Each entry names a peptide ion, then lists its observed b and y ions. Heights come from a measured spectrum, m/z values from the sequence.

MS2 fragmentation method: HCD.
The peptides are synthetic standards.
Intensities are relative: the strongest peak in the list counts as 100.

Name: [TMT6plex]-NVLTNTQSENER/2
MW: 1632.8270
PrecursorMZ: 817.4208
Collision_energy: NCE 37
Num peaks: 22
175.119 55 y1
304.162 6 y2
344.213 100 b1
418.204 28 y3
443.282 74 b2
547.247 5 y4
556.366 52 b3
634.279 11 y5
657.413 27 b4
762.338 9 y6
771.456 23 b5
863.385 12 y7
872.504 14 b6
977.428 18 y8
1000.562 12 b7
1078.476 37 y9
1087.594 5 b8
1191.560 38 y10
1216.637 7 b9
1290.628 20 y11
1330.680 3 b10
1459.723 14 b11

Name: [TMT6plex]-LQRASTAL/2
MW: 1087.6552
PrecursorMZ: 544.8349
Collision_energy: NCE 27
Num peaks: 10
132.102 12 y1
203.139 24 y2
304.187 6 y3
343.254 18 b1
349.729 8 b4^2
393.245 10 b5^2
443.769 30 b6^2
479.288 100 b7^2
618.357 6 y6
746.416 13 y7

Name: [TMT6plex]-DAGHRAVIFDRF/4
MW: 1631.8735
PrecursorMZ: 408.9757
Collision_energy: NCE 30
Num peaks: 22
166.086 1 y1
256.143 13 b5^3
279.822 12 b6^3
292.645 4 y4^2
305.661 1 b4^2
312.845 8 b7^3
322.187 18 y2
345.197 14 b1
383.712 24 b5^2
387.549 2 y9^3
416.234 6 b2
419.230 44 b6^2
437.214 47 y3
468.764 100 b7^2
473.256 5 b3
512.290 4 y8^2
525.306 21 b8^2
580.820 4 y9^2
584.283 61 y4
609.331 2 y10^2
610.315 1 b4
697.367 6 y5

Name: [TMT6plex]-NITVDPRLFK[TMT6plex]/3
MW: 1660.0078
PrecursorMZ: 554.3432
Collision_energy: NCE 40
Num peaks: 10
344.213 22 b1
376.276 9 y1
396.768 3 y4^2
445.295 100 y5^2
457.297 12 b2
523.344 11 y2
558.345 12 b3
636.428 15 y3
657.413 5 b4
772.440 33 b5

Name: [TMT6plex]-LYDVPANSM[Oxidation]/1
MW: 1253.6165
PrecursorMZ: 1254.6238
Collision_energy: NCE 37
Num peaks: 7
343.254 11 b1
506.318 7 b2
535.218 2 y5
621.345 100 b3
720.413 14 b4
817.466 2 b5
888.503 3 b6

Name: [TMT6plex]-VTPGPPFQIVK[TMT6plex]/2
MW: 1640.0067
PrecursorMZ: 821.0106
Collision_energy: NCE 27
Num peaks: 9
329.239 57 b1
376.276 29 y1
430.286 100 b2
475.344 14 y2
529.334 29 y7^2
584.361 14 b4
606.371 29 y9^2
656.895 29 y10^2
1211.735 43 y9

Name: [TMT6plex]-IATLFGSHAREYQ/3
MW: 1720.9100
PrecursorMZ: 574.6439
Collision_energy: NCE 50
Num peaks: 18
147.076 15 y1
310.140 6 y2
343.254 67 b1
402.193 3 y6^2
414.291 100 b2
439.182 1 y3
474.220 2 y8^2
515.339 97 b3
595.283 4 y4
628.423 21 b4
666.321 17 y5
775.492 3 b5
803.379 4 y6
832.513 3 b6
890.411 2 y7
919.545 2 b7
947.433 5 y8
1094.501 2 y9

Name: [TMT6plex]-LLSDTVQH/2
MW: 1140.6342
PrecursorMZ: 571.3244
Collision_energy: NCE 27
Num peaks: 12
156.077 100 y1
284.135 20 y2
343.254 4 b1
383.204 3 y3
456.338 4 b2
484.251 10 y4
543.370 2 b3
658.397 21 b4
759.445 25 b5
799.394 1 y7
858.513 44 b6
986.572 68 b7

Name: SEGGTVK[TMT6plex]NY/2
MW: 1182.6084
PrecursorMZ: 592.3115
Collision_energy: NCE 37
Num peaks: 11
182.081 8 y1
217.082 47 b2
274.103 10 b3
296.124 6 y2
331.125 4 b4
653.382 100 y3
752.450 39 y4
853.498 17 y5
888.499 6 b7
910.520 14 y6
967.541 61 y7

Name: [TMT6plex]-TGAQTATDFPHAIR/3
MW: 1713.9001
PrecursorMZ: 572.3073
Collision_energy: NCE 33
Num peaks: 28
175.119 11 y1
248.653 23 y4^2
288.203 5 y2
297.180 45 y5^2
331.218 2 b1
359.240 17 y3
370.714 17 y6^2
388.239 8 b2
428.227 4 y7^2
459.276 40 b3
478.751 9 y8^2
496.299 24 y4
514.270 4 y9^2
564.793 2 y10^2
587.335 56 b4
593.352 100 y5
678.841 4 b11^2
688.383 32 b5
714.359 2 b12^2
740.420 40 y6
759.420 15 b6
855.447 29 y7
860.468 4 b7
956.495 37 y8
975.494 32 b8
1027.532 11 y9
1122.563 6 b9
1128.580 6 y10

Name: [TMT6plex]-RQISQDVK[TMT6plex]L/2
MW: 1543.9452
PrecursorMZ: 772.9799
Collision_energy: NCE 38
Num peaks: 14
386.271 33 b1
479.269 16 b6^2
489.360 25 y2
514.330 7 b2
588.428 82 y3
627.414 5 b3
703.455 7 y4
707.433 42 b8^2
842.505 5 b5
918.546 18 y6
957.531 100 b6
1031.630 5 y7
1056.600 9 b7
1159.688 16 y8

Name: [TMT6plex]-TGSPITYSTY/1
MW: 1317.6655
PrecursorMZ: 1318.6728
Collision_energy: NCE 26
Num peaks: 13
331.218 12 b1
388.239 6 b2
475.271 54 b3
533.224 1 y4
572.324 3 b4
634.272 4 y5
685.408 91 b5
786.456 79 b6
844.409 28 y7
949.519 100 b7
988.462 4 y9
1036.551 79 b8
1137.599 64 b9